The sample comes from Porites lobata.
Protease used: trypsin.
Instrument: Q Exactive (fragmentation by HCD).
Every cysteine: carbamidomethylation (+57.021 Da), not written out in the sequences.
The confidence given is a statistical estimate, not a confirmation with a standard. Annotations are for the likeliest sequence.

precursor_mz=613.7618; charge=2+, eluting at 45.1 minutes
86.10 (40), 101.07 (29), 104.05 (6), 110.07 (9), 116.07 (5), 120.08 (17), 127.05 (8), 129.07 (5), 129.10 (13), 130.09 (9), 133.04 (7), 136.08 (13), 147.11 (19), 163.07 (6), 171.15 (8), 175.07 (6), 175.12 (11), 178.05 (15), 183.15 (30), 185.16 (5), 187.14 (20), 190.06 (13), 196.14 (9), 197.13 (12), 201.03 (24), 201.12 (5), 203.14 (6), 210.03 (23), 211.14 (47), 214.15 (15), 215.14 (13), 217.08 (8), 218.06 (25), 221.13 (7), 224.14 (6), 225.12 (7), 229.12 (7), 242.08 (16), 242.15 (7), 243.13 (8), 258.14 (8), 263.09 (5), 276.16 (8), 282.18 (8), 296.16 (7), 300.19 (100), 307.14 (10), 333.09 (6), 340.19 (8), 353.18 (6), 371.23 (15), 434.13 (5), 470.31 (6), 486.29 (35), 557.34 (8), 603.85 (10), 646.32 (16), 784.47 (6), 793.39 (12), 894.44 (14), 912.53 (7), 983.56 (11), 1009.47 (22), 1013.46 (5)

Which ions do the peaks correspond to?
147.11 (y1+ +K), 276.16 (y2+ +E), 486.29 (y4+ +PL), 646.32 (y5+ +C), 793.39 (y6+ +F), 894.44 (y7+ +T), 1009.47 (y8+ +D), 218.06 (b2+ +GC), 333.09 (b3+ +D), 434.13 (b4+ +T), 129.10 (y1-H2O+), 130.09 (y1-NH3+), 258.14 (y2-H2O+), 371.23 (y3-H2O+), 190.06 (a2+), 340.19 (internal PLE), 86.10 (immonium L/I), 120.08 (immonium F), 133.04 (immonium C(cam))

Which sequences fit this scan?
  GCDTFCPLEK - near certain, 99%

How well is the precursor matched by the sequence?
Error -1.4 ppm vs. calculated m/z 613.7626.

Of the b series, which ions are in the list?
b2, b3 and b4.

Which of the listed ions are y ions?
y1, y2, y4, y5, y6, y7 and y8.

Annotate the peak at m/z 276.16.
What appears at m/z 276.16 is y2+, namely the last 2 residues (EK), charge 1+.